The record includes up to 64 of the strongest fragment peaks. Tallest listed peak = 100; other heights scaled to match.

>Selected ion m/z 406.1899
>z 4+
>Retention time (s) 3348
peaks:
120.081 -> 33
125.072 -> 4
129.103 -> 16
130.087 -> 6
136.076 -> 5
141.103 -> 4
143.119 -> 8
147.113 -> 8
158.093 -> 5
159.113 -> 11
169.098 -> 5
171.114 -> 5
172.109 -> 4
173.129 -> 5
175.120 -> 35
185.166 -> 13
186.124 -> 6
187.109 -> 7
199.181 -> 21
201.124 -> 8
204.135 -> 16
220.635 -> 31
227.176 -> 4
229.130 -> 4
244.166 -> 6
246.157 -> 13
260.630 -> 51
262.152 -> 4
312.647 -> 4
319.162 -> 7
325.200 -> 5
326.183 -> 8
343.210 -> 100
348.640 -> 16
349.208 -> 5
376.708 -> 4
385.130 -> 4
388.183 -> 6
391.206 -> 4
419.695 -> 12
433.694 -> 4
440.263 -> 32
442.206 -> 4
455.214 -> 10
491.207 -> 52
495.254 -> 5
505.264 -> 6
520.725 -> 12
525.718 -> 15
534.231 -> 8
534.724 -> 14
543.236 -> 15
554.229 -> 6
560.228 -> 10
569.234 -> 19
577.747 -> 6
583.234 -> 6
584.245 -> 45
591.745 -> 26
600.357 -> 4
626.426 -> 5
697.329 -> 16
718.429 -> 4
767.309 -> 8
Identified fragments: y1-NH3+ at 158.093 | y3++ at 172.109 | y1+ at 175.120 | a2+ at 185.166 | y4++ at 220.635 | y2-NH3+ at 229.130 | y2+ at 246.157 | y3-H2O+ at 325.200 | y3-NH3+ at 326.183 | y3+ at 343.210 | y4+ at 440.263 | b7+ at 767.309
Top hit: LVC(+57.02)AVDAVDSNPPAR + a calcium ion in place of two protons (+37.947 Da) (site open)
How sure: about even, 40%
Measured neutral mass: 1620.730 Da

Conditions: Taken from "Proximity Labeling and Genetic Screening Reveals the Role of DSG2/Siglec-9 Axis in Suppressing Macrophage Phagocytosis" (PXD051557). The sample was taken from Homo sapiens. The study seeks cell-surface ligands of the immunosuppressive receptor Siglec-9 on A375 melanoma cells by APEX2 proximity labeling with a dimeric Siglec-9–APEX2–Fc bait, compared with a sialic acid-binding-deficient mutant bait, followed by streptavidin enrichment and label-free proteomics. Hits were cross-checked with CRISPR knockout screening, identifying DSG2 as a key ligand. Conditions of this sample: strain: A375 melanoma cell line; material: cells; extract: streptavidin enrichment of biotinylated proteins. The protease here was trypsin. For these measurements the instrument was Q Exactive and fragmentation was done by HCD.